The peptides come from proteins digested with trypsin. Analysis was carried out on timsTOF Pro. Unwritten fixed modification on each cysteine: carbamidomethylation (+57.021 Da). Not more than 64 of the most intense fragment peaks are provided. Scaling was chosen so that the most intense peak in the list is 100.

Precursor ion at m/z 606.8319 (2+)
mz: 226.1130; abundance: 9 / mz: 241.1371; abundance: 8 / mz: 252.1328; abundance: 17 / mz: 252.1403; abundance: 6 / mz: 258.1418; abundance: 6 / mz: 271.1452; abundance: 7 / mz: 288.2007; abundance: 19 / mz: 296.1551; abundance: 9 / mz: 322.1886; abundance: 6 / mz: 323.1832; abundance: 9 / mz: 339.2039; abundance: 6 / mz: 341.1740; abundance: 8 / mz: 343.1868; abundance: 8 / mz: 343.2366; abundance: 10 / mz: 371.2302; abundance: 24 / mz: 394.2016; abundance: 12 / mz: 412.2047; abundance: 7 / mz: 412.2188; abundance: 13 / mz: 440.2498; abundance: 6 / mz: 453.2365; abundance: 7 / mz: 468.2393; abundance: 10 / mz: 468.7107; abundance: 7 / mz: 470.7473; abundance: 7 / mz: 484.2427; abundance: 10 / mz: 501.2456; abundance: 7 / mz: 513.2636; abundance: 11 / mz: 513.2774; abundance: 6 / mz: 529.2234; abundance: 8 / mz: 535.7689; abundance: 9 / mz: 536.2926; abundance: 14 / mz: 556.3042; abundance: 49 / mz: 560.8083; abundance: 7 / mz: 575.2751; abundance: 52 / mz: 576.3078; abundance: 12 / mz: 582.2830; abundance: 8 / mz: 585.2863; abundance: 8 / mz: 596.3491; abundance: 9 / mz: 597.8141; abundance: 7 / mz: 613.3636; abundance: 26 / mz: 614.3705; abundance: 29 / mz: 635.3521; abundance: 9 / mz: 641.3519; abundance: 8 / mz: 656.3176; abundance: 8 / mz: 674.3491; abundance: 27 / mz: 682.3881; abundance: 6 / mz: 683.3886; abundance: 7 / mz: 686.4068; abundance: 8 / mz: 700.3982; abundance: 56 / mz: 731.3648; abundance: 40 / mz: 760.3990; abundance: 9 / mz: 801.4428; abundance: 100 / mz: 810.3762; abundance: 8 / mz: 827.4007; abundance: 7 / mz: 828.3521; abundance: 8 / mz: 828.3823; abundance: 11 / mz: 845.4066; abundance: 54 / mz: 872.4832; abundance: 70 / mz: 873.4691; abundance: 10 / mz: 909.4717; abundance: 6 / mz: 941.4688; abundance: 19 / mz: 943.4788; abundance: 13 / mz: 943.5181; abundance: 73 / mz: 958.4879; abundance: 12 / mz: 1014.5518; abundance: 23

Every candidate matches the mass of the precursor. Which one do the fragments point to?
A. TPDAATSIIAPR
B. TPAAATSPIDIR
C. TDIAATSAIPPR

B
Matched b and y ions per candidate: 2 for A, 10 for B and 2 for C.

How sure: near certain, 99%
Marked peaks:
288.2007	y2
613.3636	y5
700.3982	y6
801.4428	y7
872.4832	y8
943.5181	y9
1014.5518	y10
556.3042	y11++
412.2188	b5
513.2636	b6
682.3881	y6-H2O
252.1328	b3-H2O
394.2016	b5-H2O
582.2830	b7-H2O